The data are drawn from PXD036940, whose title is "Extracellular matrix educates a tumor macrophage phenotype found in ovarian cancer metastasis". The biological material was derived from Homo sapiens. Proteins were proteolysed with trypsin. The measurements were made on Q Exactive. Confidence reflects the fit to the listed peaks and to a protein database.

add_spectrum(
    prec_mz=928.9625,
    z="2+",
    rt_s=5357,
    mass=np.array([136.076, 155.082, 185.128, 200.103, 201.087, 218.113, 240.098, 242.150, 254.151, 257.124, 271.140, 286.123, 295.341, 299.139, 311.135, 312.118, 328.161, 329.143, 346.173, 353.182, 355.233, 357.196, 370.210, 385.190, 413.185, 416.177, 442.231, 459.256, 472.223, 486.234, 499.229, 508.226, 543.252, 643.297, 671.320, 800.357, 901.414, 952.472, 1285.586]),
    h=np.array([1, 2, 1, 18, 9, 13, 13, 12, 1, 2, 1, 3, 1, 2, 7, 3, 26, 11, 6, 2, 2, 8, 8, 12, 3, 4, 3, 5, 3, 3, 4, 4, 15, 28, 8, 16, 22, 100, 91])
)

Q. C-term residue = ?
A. Alanine (A)

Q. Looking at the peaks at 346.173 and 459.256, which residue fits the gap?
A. A residue mass of 113.084, that of leucine or isoleucine (L/I), matches the observed gap of 113.083.

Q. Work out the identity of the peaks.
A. y2 218.113 | y3 346.173 | y4 459.256 | b2 155.082 | b3 286.123 | b4 385.190 | b5 472.223 | b7 671.320 | b8 800.357 | b13 1285.586 | y2-H2O 200.103 | y2-NH3 201.087 | y3-H2O 328.161 | y3-NH3 329.143 | y4-NH3 442.231 | a4 357.196 | int. AI 185.128 | int. LQ 242.150 | int. QQ 257.124 | int. AQA 271.140 | int. ILQ 355.233 | int. LQQ 370.210 | int. SAQE 416.177

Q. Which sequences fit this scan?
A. GPMVSAQESQAQAILQQA (almost certain, 99%)

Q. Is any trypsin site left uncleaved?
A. Count: 0.

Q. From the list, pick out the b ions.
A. b2, b3, b4, b5, b7, b8 and b13.